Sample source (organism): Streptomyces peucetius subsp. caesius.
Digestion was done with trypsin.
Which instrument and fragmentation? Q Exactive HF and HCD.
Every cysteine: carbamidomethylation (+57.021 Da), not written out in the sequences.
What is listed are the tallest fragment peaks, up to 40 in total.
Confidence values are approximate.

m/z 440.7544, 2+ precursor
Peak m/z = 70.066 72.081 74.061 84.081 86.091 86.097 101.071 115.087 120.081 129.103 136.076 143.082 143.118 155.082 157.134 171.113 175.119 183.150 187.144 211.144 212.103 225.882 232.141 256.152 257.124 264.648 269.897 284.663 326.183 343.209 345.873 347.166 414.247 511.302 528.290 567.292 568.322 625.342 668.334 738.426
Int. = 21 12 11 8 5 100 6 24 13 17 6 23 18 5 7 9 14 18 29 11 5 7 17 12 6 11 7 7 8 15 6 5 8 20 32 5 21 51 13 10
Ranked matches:
1) AALGGPAPAR	99%
Modifications: none | Formula: C38H65N13O11 | Calculated monoisotopic mass: 879.4926 Da | Explained intensity: 60% | Backbone bonds with an ion: 7 of 9 | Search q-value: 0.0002 | Protein match: Pyruvate dehydrogenase E1 component (aceE, A0ABY6I4F2) | Position in protein: 468-477 | Precursor neutral mass: 879.494 Da | Stretches of unproven order: P8-A9
Fragment assignments:
* 70.066 = immonium P
* 86.097 = immonium L/I
* 115.087 = a2
* 143.082 = b2
* 143.118 = internal LG-CO
* 155.082 = internal GP
* 171.113 = internal LG
* 175.119 = y1
* 212.103 = internal GGP
* 256.152 = y5²⁺
* 284.663 = y6²⁺
* 326.183 = y3-NH3
* 343.209 = y3
* 414.247 = y4
* 511.302 = y5
* 568.322 = y6
* 625.342 = y7
* 738.426 = y8